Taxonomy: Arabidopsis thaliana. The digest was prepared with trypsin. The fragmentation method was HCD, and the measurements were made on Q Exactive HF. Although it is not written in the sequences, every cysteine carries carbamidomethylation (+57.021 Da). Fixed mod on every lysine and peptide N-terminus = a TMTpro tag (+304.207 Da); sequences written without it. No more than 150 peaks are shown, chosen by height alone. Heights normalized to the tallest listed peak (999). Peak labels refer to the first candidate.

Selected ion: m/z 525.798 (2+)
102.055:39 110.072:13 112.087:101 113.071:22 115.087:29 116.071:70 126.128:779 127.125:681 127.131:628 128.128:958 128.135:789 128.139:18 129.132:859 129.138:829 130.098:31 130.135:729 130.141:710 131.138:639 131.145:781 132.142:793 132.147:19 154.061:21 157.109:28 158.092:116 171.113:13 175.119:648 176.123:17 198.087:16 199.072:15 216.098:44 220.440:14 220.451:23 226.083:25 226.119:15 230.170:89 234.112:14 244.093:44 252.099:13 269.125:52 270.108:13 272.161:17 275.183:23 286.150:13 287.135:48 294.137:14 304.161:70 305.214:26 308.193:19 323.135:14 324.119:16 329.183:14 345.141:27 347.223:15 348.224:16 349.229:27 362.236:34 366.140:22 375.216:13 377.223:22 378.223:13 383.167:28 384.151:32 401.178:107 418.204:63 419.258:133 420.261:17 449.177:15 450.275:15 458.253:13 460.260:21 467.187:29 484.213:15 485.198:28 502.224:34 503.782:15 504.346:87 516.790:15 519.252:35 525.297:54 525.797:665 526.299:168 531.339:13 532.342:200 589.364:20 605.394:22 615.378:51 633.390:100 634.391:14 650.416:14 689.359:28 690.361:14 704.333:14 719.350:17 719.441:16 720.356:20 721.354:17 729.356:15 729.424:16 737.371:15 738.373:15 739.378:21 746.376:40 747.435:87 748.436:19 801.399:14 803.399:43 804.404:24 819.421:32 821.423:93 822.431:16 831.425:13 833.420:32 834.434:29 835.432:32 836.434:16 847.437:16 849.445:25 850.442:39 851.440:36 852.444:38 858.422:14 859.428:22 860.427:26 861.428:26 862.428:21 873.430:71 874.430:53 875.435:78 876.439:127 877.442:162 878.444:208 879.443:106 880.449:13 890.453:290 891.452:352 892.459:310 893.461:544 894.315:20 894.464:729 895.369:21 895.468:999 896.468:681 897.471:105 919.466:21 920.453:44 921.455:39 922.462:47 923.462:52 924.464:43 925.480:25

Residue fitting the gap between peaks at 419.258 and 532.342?
The match is leucine or isoleucine (L/I): gap 113.084, residue mass 113.084.

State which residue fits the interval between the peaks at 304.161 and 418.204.
Taking the difference yields 114.043, in agreement with asparagine (N), residue mass 114.043.

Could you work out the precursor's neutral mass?
Using (m/z − 1.00728) × 2, the mass is 1049.581 Da.

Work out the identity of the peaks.
102.055 [imm E], 112.087 [imm R-NH3], 126.128 [reporter], 127.125 [reporter], 127.131 [reporter], 128.128 [reporter], 128.135 [reporter], 128.139 [reporter], 129.132 [reporter], 129.138 [reporter], 130.135 [reporter], 130.141 [reporter], 131.138 [reporter], 131.145 [reporter], 132.142 [reporter], 132.147 [reporter], 157.109 [y1-H2O], 158.092 [y1-NH3], 175.119 [y1], 176.123 [y1 isotope], 272.161 [internal GLT], 286.150 [y2-H2O], 287.135 [y2-NH3], 304.161 [y2], 305.214 [tag ion], 329.183 [internal LTN], 345.141 [internal TNE], 362.236 [b1], 401.178 [y3-NH3], 418.204 [y3], 419.258 [b2], 420.261 [b2 isotope], 502.224 [y4-NH3], 504.346 [a3], 516.790 [precursor-H2O 2+], 519.252 [y4], 525.797 [precursor 2+], 526.299 [precursor 2+ isotope], 532.342 [b3], 605.394 [a4], 615.378 [b4-H2O], 633.390 [b4], 634.391 [b4 isotope], 689.359 [y6], 690.361 [y6 isotope], 719.441 [a5], 729.424 [b5-H2O], 747.435 [b5], 748.436 [b5 isotope]

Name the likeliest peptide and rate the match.
GGLTNER 0.99